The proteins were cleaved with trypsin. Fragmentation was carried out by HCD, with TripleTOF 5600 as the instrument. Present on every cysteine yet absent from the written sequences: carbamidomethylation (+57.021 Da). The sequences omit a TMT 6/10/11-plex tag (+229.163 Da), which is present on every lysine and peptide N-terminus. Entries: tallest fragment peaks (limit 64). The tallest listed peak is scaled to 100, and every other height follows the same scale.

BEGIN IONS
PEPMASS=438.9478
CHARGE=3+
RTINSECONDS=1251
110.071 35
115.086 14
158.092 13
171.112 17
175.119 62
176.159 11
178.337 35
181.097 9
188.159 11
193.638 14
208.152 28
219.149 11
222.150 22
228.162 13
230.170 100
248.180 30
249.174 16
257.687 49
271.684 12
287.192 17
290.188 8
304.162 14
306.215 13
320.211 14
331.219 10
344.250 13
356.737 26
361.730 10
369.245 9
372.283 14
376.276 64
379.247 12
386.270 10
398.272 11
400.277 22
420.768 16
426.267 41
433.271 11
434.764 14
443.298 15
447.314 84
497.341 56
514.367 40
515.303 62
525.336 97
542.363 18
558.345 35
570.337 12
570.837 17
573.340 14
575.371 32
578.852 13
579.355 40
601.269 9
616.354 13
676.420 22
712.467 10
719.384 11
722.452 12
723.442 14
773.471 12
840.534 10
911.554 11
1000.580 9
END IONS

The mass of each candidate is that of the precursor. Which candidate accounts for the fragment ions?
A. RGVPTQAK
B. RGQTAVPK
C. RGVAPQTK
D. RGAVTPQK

The peptide is RGVPTQAK (A). Match counts for b and y ions: 13 for A, 5 for B, 8 for C and 5 for D.

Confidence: secure
Peaks accounted for:
ion	m/z
b1²⁺	193.638
b2²⁺	222.150
intact tag	230.170
b3²⁺	271.684
b4²⁺	320.211
b5-H2O²⁺	361.730
y1	376.276
b1	386.270
b2-NH3	426.267
precursor-NH3³⁺	433.271
b6²⁺	434.764
b2	443.298
y2	447.314
a3	514.367
b3-NH3	525.336
b3	542.363
y3-NH3	558.345
y3	575.371
y4	676.420
b5-H2O	722.452
b5-NH3	723.442
y5	773.471
y7-H2O	911.554